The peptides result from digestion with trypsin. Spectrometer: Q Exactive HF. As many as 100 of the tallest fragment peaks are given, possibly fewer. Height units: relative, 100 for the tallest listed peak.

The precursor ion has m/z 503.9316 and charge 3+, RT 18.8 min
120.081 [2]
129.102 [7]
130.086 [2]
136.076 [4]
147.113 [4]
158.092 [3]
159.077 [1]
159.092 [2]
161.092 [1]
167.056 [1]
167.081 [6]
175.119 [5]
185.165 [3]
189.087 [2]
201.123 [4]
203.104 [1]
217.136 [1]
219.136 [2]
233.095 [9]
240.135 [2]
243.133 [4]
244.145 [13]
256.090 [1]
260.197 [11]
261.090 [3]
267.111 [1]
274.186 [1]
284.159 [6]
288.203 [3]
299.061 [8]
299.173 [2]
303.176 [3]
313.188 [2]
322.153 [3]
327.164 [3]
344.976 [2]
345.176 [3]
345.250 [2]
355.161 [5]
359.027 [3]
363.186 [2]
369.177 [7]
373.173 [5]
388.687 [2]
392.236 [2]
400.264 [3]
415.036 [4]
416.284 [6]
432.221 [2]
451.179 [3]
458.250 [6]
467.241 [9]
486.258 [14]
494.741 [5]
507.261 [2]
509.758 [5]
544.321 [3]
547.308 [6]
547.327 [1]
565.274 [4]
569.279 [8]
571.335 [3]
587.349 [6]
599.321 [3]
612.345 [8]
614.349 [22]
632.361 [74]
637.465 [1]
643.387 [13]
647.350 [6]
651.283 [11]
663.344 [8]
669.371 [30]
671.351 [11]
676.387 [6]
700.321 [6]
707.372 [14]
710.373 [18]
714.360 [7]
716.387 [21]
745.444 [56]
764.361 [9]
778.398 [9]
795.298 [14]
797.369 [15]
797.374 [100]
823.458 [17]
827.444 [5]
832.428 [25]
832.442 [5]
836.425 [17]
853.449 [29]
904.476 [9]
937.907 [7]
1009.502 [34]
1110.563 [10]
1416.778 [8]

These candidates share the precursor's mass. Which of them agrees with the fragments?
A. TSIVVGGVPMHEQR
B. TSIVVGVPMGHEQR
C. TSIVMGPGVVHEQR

The peptide is TSIVVGGVPMHEQR (A).

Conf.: very high, 99%
Fragment annotation:
mz,ion
158.09,y1-NH3
161.09,a2
175.12,y1
189.09,b2
284.16,b3-H2O
303.18,y2
432.22,y3
569.28,y4
614.35,b7
700.32,y5
797.37,y6